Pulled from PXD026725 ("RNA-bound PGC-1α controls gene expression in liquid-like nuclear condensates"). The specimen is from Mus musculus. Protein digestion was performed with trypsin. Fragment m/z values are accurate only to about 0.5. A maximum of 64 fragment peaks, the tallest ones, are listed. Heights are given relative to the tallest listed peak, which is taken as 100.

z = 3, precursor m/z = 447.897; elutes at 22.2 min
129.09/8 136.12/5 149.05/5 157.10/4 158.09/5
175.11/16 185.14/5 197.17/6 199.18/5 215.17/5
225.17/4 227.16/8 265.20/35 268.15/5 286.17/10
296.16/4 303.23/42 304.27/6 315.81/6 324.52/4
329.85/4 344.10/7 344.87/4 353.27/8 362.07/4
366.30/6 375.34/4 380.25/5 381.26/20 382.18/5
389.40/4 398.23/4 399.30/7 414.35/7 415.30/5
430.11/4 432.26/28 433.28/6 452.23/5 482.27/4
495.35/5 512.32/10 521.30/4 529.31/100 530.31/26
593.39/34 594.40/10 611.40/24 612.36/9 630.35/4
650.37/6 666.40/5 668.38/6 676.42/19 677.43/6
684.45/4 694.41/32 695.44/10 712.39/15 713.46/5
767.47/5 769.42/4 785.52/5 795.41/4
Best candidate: ELRPDTTPEQR
Assignment confidence: high
Elemental formula: C55H92N18O21
Calculated mass: 1340.6684 Da
Intensity explained: 65%
Bond coverage: 7 of 10
Protein: Microtubule-associated protein (Map4, A0A0G2JFH2)
Position in protein: 347-357
Neutral mass: 1340.669 Da
Order taken from the database: E1-R3, P4-D5
Labelled peaks:
129.09/8(unassigned) 136.12/5(unassigned) 149.05/5(unassigned) 157.10/4(y1-H2O) 158.09/5(y1-NH3)
175.11/16(y1) 185.14/5(unassigned) 197.17/6(unassigned) 199.18/5(unassigned) 215.17/5(a2)
225.17/4(b2-H2O) 227.16/8(unassigned) 265.20/35(y4(2+)) 268.15/5(unassigned) 286.17/10(y2-NH3)
296.16/4(unassigned) 303.23/42(y2) 304.27/6(unassigned) 315.81/6(y5(2+)) 324.52/4(unassigned)
329.85/4(unassigned) 344.10/7(unassigned) 344.87/4(unassigned) 353.27/8(unassigned) 362.07/4(unassigned)
366.30/6(y6(2+)) 375.34/4(unassigned) 380.25/5(unassigned) 381.26/20(b3-H2O) 382.18/5(b3-H2O M+1)
389.40/4(unassigned) 398.23/4(unassigned) 399.30/7(b3) 414.35/7(unassigned) 415.30/5(unassigned)
430.11/4(unassigned) 432.26/28(y3) 433.28/6(y3 M+1) 452.23/5(unassigned) 482.27/4(unassigned)
495.35/5(unassigned) 512.32/10(y4-NH3) 521.30/4(unassigned) 529.31/100(y4) 530.31/26(y4 M+1)
593.39/34(unassigned) 594.40/10(unassigned) 611.40/24(b5) 612.36/9(b5 M+1) 630.35/4(y5)
650.37/6(unassigned) 666.40/5(unassigned) 668.38/6(unassigned) 676.42/19(unassigned) 677.43/6(unassigned)
684.45/4(unassigned) 694.41/32(b6-H2O) 695.44/10(b6-H2O M+1) 712.39/15(b6) 713.46/5(b6 M+1)
767.47/5(unassigned) 769.42/4(unassigned) 785.52/5(unassigned) 795.41/4(b7-H2O)